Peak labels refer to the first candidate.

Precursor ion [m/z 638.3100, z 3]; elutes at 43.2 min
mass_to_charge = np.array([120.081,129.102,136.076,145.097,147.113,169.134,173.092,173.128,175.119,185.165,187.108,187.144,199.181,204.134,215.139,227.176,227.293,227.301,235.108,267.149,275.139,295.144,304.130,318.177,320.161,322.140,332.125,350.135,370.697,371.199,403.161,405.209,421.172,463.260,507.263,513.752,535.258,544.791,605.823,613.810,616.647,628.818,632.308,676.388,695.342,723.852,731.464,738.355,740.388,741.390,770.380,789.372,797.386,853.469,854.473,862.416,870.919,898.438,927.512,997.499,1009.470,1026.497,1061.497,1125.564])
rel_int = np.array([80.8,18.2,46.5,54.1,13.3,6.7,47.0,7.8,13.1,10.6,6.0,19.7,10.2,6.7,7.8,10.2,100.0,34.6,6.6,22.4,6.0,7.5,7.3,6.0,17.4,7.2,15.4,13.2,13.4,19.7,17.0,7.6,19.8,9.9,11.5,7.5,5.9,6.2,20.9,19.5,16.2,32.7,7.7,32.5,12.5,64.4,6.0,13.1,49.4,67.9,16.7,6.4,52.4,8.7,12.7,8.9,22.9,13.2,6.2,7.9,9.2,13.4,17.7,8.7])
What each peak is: {"147.113": "y1+", "318.177": "y3+", "405.209": "y4+", "770.380": "y7+", "898.438": "y8+", "1026.497": "y9+", "513.752": "y9++", "1125.564": "y10+", "613.810": "y11++", "695.342": "y12++", "723.852": "y13++", "797.386": "y14++", "870.919": "y15++", "173.092": "b2+", "320.161": "b3+", "129.102": "y1-H2O+", "1009.470": "y9-NH3+", "789.372": "b14-H2O++", "145.097": "a2+", "632.308": "parent-H2O+++", "267.149": "internal-FF-CO", "295.144": "internal-FF", "304.130": "internal-GYT-H2O", "322.140": "internal-GYT", "120.081": "imm(F)", "136.076": "imm(Y)"}
Candidate: TAFFGYTVQQHDISGNK
Reliability: 0.99
Modified residues: none | Monoisotopic mass: 1911.9115 Da | Cleavages seen: 12 of 16 | Protein: Integrin alpha-11 (ITGA11, Q9UKX5) | Organism: Homo sapiens

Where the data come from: The origin of the sample is Homo sapiens. Carotid endarterectomy specimens from symptomatic and asymptomatic patients were dissected into the maximally diseased plaque zone and adjacent marginal zones. Extracellular vesicles were isolated from each region and profiled by label-free proteomics alongside a subset of intact tissues. The aim is to see how the plaque vesicle proteome differs by symptom status and tissue region. Tissue was pulverised and extracted in RIPA buffer. EVs were isolated by collagenase digestion, size exclusion chromatography and density gradient ultracentrifugation. Digestion used the PreOmics iST kit (Lys-C/trypsin). Label-free LC-MS/MS was run on an Orbitrap Exploris 480. The proteins had been digested by trypsin. For these measurements the instrument was Orbitrap Exploris 480 and fragmentation was done by HCD.